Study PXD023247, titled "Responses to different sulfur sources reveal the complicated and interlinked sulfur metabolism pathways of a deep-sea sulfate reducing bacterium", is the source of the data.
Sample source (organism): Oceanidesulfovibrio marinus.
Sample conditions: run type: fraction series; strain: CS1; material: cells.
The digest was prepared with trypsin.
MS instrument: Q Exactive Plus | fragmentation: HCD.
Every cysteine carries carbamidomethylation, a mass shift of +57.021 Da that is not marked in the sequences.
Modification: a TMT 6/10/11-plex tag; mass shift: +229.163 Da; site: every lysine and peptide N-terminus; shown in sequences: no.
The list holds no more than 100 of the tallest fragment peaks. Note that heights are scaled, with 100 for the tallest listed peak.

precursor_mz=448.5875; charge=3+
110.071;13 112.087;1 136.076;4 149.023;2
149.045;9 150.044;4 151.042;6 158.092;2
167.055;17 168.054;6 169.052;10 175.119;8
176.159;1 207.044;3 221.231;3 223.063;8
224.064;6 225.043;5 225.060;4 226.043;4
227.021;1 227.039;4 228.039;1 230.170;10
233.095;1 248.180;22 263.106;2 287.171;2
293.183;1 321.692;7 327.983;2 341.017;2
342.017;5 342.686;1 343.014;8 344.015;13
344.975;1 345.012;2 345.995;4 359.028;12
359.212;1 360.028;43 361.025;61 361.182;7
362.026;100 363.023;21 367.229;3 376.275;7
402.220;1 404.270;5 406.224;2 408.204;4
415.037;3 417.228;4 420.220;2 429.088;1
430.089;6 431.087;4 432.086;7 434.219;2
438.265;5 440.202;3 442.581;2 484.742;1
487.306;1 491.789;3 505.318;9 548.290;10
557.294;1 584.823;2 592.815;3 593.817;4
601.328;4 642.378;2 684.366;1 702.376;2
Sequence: HAYTHEK, probability 90%
Calculated mass: 1342.7399 Da; Share of listed intensity explained: 14%; Organism: Oceanidesulfovibrio marinus; Precursor neutral mass: 1342.741 Da; Residues the ladder does not order: none
Peak annotations: 110.07 is imm H; 136.08 is imm Y; 230.17 is intact tag; 321.69 is y3²⁺; 342.69 is b4-H2O²⁺; 367.23 is b1; 376.28 is y1; 420.22 is b5²⁺; 438.27 is b2; 442.58 is prec-H2O³⁺; 484.74 is b6²⁺; 487.31 is y2-H2O; 505.32 is y2; 601.33 is b3; 642.38 is y3; 684.37 is b4-H2O; 702.38 is b4